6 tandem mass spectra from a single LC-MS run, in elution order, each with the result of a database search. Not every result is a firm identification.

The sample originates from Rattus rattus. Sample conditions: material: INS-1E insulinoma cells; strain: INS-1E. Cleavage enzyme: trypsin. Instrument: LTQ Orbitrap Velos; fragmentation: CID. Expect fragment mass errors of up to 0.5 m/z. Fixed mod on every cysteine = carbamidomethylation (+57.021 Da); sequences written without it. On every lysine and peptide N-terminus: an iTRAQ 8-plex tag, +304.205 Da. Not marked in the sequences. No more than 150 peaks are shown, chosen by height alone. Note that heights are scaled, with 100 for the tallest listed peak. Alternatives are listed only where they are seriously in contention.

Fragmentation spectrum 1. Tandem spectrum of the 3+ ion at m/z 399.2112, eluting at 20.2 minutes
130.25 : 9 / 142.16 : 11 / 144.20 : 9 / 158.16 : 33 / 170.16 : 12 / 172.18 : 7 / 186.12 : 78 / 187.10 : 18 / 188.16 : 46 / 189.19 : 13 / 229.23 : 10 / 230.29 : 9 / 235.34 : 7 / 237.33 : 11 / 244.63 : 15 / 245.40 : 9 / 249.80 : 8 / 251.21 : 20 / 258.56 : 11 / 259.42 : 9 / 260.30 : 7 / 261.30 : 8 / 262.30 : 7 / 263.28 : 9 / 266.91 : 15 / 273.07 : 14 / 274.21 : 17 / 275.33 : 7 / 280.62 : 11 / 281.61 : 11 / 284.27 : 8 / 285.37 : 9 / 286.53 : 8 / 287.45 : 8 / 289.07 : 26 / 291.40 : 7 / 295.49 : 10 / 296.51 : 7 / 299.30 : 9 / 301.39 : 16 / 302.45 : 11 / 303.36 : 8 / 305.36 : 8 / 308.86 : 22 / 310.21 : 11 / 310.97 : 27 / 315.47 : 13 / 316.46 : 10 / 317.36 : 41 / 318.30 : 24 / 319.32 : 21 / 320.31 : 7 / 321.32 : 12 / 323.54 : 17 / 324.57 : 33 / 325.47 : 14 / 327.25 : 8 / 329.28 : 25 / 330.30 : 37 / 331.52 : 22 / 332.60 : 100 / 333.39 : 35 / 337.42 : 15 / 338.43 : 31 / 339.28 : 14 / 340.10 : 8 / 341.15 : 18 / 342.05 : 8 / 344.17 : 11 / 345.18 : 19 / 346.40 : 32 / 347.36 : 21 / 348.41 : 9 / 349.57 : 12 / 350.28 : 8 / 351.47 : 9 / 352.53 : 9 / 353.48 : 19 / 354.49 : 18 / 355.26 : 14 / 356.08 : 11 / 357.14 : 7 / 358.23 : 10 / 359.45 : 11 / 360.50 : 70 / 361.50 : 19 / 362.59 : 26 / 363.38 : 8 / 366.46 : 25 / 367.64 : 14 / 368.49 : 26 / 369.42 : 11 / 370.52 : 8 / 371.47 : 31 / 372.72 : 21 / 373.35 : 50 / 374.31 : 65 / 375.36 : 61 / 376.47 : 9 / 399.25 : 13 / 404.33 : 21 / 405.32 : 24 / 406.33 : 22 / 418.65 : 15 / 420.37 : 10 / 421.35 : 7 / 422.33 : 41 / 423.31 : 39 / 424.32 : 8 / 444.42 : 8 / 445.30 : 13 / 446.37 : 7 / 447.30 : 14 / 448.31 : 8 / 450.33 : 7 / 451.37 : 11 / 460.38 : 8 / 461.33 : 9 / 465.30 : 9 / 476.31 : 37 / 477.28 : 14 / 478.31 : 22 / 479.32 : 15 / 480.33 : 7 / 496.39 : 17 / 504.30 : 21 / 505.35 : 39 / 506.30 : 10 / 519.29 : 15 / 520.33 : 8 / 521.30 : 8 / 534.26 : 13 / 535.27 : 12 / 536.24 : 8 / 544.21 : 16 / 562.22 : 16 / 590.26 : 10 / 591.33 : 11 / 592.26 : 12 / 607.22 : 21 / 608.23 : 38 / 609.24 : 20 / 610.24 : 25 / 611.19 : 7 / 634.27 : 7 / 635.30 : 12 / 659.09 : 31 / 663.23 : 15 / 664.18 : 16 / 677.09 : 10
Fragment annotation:
y_2	289.07
y_4	447.30
y_5	562.22
b_2	519.29
b_3	634.27
Match: TLDDSANR
Confidence: 0.90
Other contenders: none
Calculated mass: 1194.6147 Da
Precursor neutral mass: 1194.612 Da

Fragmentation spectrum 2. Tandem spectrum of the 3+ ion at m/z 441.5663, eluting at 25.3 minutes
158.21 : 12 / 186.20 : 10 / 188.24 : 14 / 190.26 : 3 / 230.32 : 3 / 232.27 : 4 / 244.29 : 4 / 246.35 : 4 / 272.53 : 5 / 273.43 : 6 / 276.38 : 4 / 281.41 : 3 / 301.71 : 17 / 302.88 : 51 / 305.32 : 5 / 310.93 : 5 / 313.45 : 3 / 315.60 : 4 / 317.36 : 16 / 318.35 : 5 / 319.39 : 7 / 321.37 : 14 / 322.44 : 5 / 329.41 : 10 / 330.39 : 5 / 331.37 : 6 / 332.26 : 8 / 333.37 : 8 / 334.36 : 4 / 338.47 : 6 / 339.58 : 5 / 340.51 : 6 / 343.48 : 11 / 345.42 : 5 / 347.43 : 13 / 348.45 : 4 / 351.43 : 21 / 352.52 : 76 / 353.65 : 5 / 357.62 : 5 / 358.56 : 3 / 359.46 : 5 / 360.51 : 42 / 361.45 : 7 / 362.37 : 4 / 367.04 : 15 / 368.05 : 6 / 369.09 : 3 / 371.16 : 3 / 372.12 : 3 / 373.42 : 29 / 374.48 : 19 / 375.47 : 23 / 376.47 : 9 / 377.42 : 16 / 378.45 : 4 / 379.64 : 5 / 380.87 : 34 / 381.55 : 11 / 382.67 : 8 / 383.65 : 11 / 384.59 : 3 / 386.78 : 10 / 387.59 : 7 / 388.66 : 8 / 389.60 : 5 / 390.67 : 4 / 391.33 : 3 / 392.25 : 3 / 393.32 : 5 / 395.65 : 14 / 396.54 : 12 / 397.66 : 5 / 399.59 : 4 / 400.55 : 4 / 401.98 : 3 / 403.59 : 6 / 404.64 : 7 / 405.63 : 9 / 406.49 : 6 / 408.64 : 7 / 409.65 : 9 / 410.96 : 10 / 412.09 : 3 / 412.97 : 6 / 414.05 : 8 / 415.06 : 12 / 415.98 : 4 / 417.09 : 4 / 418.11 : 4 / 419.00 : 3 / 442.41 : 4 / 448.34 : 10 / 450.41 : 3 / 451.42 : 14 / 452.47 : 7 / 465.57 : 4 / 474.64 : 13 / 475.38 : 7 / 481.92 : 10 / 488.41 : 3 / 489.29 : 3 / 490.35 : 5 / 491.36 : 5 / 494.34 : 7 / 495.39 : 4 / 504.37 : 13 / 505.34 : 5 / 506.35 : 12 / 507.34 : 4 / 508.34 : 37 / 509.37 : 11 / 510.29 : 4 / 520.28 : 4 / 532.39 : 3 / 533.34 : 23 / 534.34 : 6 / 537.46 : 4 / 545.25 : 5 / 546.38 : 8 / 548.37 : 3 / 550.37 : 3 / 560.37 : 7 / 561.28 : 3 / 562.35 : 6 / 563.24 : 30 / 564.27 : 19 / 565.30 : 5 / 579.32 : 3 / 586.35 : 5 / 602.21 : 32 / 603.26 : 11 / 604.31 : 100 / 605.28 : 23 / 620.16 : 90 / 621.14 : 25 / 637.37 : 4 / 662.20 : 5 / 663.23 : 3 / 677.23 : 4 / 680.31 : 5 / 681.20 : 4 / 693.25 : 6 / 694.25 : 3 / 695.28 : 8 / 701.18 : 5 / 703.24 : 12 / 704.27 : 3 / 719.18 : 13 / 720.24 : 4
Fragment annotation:
y_4	448.34
y_5	563.24
y_6	620.16
y_7	719.18
y_7^2	360.51
y_8^2	395.65
b_2	533.34
b_3	604.31
b_5^2	380.87
b_7^2	481.92
b_8^2	546.38
b_2 13C	534.34
b_3 13C	605.28
y_6 13C	621.14
y_7 13C	720.24
Match: EVAVGDSEGR
Confidence: 0.99
Other contenders: none
Calculated mass: 1321.6781 Da
Precursor neutral mass: 1321.677 Da

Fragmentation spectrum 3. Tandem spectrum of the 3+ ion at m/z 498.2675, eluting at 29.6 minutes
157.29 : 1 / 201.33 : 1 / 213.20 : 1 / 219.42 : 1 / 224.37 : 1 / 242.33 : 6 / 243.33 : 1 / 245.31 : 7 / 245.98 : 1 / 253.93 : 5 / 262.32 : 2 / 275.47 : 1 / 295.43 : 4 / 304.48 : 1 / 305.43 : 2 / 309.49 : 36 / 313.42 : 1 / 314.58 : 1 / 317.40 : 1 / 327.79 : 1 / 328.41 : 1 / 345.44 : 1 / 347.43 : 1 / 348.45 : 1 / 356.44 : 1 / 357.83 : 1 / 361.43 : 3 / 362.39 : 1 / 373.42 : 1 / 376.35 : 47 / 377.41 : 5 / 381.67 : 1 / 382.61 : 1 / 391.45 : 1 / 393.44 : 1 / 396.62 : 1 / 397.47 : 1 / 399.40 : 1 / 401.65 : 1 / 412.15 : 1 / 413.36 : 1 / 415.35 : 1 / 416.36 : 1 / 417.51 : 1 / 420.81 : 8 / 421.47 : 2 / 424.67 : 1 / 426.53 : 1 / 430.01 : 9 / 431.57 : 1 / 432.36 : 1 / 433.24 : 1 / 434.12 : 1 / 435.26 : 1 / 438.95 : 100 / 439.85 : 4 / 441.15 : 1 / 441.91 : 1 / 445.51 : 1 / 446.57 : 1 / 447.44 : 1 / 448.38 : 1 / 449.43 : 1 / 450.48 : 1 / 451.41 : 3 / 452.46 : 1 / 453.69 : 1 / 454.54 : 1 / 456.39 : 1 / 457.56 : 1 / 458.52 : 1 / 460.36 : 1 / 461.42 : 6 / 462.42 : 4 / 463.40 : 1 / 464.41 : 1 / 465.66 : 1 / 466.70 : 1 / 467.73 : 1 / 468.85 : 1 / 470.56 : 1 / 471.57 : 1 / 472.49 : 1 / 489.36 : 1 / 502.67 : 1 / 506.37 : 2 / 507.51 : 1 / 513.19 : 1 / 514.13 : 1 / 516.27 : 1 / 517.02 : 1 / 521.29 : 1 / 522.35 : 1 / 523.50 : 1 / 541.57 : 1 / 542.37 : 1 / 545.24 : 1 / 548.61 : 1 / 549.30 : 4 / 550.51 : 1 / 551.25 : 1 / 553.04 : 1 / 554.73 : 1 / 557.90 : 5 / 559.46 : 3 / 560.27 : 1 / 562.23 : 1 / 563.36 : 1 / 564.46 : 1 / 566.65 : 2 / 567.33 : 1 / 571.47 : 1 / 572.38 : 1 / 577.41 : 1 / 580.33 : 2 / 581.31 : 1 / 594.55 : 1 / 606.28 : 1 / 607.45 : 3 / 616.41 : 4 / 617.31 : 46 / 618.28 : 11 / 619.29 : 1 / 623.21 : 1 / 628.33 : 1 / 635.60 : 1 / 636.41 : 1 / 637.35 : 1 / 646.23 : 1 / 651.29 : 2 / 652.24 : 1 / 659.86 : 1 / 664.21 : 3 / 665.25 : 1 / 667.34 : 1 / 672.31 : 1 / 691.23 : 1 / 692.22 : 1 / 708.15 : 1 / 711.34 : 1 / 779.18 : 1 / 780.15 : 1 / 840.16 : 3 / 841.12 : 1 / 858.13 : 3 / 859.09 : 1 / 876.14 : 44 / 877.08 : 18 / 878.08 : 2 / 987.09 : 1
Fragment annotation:
y_2	262.32
y_5	549.30
y_6	664.21
y_8	876.14
y_8^2	438.95
y_10^2	559.46
b_1	376.35
b_3	617.31
b_3^2	309.49
b_9^2	616.41
y_8-H2O^2	430.01
b_8-H2O^2	557.90
b_9-H2O^2	607.45
a_2	461.42
b_1 13C	377.41
b_3 13C	618.28
y_6 13C	665.25
y_8 13C	877.08
Match: ALQPDDSTVSR
Confidence: 0.99
Other contenders: none
Calculated mass: 1491.7836 Da
Precursor neutral mass: 1491.781 Da

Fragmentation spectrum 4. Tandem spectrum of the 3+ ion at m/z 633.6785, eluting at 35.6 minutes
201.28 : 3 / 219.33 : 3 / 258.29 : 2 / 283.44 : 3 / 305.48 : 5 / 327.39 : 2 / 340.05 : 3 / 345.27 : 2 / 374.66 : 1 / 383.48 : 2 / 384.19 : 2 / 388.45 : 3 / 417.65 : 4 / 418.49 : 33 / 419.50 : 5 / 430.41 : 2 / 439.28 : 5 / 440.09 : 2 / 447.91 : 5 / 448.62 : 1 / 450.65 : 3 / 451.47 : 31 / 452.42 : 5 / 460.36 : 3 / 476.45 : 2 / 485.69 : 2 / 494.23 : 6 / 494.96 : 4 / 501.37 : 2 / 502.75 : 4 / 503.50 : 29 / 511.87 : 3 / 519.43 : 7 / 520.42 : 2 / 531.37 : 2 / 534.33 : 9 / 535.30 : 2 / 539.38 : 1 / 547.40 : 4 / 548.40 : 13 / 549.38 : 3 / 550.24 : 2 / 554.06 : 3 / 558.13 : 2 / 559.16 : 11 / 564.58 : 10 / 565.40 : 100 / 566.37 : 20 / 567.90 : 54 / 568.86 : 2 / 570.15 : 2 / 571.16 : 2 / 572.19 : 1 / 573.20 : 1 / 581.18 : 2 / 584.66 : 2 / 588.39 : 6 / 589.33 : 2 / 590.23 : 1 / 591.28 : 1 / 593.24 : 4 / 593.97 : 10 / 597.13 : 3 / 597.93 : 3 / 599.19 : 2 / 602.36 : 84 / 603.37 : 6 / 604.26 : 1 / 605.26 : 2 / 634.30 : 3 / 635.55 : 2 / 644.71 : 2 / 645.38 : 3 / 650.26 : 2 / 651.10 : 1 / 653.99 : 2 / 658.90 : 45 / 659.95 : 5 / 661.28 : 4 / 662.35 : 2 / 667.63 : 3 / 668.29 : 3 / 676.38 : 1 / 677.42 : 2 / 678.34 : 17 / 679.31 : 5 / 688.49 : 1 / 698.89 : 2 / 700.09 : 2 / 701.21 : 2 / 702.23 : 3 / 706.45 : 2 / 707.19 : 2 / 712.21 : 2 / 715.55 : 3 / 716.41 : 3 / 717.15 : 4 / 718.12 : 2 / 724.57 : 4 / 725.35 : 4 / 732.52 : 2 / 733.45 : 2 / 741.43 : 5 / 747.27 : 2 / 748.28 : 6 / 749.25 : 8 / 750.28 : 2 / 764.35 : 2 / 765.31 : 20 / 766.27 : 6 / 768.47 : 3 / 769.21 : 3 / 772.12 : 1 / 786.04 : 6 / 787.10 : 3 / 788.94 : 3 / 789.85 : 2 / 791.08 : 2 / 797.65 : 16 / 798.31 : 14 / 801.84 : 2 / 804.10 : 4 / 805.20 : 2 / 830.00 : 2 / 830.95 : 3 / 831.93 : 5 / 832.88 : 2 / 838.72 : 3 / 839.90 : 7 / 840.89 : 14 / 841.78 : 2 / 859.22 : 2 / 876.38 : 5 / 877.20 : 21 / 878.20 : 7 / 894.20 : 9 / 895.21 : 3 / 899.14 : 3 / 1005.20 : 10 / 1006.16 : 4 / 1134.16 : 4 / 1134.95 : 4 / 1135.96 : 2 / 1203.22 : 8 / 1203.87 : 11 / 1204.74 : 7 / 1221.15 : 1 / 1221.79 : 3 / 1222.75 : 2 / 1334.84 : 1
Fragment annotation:
y_1	451.47
y_2	565.40
y_3	678.34
y_4	765.31
y_5	894.20
y_10^2	741.43
b_4	749.25
b_5	877.20
b_6	1005.20
b_6^2	503.50
b_7^2	567.90
b_8-H2O^2	602.36
b_9-H2O^2	658.90
b_7-H2O^2 or b_7-NH3^2	559.16
y_1 13C	452.42
y_2 13C	566.37
y_3 13C	679.31
b_4 13C	750.28
y_4 13C	766.27
b_5 13C	878.20
y_5 13C	895.21
b_6 13C	1006.16
Match: ITDDQQESLNK
Confidence: 0.99
Other contenders: none
Calculated mass: 1898.0206 Da
Precursor neutral mass: 1898.014 Da

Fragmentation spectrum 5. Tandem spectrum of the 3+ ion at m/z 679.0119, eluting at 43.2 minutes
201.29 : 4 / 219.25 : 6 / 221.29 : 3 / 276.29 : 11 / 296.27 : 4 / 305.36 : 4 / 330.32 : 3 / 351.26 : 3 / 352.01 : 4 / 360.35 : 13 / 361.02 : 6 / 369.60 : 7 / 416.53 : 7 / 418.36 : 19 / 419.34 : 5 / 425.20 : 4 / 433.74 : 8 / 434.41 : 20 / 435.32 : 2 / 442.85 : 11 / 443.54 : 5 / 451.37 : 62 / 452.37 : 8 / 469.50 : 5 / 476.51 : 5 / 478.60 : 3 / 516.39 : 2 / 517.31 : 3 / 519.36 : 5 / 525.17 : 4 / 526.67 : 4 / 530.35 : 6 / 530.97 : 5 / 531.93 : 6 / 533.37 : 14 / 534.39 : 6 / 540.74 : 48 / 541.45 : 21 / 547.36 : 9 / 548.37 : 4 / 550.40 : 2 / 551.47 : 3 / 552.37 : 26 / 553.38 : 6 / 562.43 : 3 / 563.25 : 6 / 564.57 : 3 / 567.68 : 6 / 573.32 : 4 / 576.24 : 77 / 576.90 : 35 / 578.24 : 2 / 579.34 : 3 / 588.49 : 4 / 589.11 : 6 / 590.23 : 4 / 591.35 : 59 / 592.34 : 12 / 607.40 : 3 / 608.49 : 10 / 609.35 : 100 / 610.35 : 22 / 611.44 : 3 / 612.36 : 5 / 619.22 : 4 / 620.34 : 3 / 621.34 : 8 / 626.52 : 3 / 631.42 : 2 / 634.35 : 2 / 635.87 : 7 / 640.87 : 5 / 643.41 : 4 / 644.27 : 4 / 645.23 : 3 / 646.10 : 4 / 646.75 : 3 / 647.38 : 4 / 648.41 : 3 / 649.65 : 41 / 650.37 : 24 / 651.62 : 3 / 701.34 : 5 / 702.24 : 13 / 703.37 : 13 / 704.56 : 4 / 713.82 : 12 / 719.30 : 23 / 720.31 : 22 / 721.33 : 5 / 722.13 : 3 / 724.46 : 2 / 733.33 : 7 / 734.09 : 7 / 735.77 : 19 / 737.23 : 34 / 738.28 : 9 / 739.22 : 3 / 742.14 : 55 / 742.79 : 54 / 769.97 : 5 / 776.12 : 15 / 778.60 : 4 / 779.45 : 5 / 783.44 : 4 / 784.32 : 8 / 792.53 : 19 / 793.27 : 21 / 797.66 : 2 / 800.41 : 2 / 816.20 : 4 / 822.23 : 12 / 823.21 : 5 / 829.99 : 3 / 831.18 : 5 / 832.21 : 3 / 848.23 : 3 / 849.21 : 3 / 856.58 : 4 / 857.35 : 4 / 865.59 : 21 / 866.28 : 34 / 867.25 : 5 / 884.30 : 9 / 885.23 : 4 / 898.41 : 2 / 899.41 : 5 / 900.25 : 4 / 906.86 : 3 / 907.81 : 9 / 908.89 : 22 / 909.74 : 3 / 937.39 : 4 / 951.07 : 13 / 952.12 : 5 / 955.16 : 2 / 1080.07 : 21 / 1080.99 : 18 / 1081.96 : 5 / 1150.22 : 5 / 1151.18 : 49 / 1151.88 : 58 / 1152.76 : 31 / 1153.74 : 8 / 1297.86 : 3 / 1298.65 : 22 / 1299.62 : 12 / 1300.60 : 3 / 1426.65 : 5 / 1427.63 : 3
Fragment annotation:
y_1	451.37
y_2	552.37
y_3	609.35
y_4	737.23
y_5	884.30
y_5^2	442.85
b_1	418.36
b_2	533.37
b_4	822.23
b_6^2	540.74
b_7^2	576.24
b_8	1298.65
b_8^2	649.65
b_9	1426.65
b_9^2	713.82
b_10^2	742.14
b_11^2	793.27
a_3	634.35
b_1 13C	419.34
y_1 13C	452.37
y_2 13C	553.38
y_3 13C	610.35
y_4 13C	738.28
b_4 13C	823.21
y_5 13C	885.23
b_8 13C	1299.62
b_9 13C	1427.63
Match: LDECEEAFQGTK
Confidence: 0.99
Other contenders: none
Calculated mass: 2034.0189 Da
Precursor neutral mass: 2034.014 Da

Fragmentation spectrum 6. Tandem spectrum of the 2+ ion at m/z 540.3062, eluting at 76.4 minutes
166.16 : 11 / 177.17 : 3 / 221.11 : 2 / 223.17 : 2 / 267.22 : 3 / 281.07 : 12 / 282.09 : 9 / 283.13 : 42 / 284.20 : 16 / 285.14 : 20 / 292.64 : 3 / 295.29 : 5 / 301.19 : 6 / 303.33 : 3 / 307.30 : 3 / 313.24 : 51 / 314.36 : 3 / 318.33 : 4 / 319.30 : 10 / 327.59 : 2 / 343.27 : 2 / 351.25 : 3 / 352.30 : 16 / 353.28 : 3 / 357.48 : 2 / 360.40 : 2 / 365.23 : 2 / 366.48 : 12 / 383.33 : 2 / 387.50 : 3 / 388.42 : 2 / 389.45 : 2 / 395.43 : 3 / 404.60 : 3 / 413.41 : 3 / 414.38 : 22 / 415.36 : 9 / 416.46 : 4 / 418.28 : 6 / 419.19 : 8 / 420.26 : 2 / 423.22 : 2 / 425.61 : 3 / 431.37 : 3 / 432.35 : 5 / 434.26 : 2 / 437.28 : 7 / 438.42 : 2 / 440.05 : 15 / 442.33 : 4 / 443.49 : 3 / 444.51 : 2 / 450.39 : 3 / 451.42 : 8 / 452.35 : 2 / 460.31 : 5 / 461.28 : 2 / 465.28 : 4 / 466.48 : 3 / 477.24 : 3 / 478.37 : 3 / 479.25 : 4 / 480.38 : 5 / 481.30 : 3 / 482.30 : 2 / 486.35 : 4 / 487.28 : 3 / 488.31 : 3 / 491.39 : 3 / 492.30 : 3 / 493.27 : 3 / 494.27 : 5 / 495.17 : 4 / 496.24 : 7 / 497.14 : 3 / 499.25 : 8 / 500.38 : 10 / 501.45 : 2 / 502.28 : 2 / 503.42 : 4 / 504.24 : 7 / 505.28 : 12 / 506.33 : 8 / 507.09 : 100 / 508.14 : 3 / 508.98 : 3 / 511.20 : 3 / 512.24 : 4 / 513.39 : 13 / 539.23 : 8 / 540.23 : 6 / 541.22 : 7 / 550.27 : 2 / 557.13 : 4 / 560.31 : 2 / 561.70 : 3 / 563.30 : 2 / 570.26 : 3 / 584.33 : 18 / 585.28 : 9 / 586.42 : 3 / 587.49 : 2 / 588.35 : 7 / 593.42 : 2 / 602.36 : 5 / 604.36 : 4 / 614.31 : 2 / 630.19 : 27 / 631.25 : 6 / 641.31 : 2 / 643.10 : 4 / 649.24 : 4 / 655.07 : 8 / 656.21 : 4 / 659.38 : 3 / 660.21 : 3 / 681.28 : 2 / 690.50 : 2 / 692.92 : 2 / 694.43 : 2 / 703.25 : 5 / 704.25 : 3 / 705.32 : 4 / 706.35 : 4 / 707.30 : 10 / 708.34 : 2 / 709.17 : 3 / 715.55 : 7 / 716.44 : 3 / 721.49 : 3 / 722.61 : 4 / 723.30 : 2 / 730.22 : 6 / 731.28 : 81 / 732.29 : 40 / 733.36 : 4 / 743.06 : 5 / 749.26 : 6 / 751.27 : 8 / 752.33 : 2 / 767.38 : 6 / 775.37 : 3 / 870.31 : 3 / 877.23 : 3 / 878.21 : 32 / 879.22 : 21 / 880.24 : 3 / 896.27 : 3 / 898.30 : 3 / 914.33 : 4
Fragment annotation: none
Match: unknown
Precursor neutral mass: 1078.598 Da